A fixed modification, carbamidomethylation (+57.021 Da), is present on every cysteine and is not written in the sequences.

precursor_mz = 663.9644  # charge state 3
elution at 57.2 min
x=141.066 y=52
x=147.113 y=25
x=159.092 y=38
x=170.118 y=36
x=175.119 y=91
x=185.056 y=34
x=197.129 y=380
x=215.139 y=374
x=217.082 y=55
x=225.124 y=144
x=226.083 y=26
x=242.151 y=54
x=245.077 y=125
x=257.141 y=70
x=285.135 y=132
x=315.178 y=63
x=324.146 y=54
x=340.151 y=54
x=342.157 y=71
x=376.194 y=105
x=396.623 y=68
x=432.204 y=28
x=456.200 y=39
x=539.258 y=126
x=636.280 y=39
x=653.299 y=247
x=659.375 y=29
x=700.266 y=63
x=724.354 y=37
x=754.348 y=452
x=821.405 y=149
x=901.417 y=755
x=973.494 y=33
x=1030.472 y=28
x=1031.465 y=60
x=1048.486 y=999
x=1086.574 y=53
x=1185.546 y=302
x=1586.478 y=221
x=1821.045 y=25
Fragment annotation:
- 1048.486: y8
- 901.417: y7
- 754.348: y6
- 215.139: a2
- 1185.546: y9
- 653.299: y5
- 225.124: b2-H2O
- 285.135: internal FH
- 539.258: y4
- 245.077: internal DE
- 376.194: y3
- 175.119: y1
- 342.157: internal GFH
- 257.141: internal FH-CO
- 1031.465: y8-NH3
- 217.082: internal DE-CO
- 340.151: b3-H2O
- 456.200: internal NGFH
- 636.280: y5-NH3
- 1030.472: y8-H2O
- 432.204: internal FHF
Assignment: ELDENGFHFFTNYNSR
How sure: 99%
Not ruled out: none
Error: +3.0 ppm; Share of listed intensity explained: 75%; Neutral mass: 1988.871 Da; Stretches of unproven order: E1-F7, N14-S15

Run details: Derived from Schistosoma mansoni. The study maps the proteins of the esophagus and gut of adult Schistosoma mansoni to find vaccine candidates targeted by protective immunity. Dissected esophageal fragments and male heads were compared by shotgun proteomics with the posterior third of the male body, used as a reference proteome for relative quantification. Conditions of this sample: material: esophageal fragment; time: adult, 45 days after mouse infection. Proteins were cut into peptides with trypsin.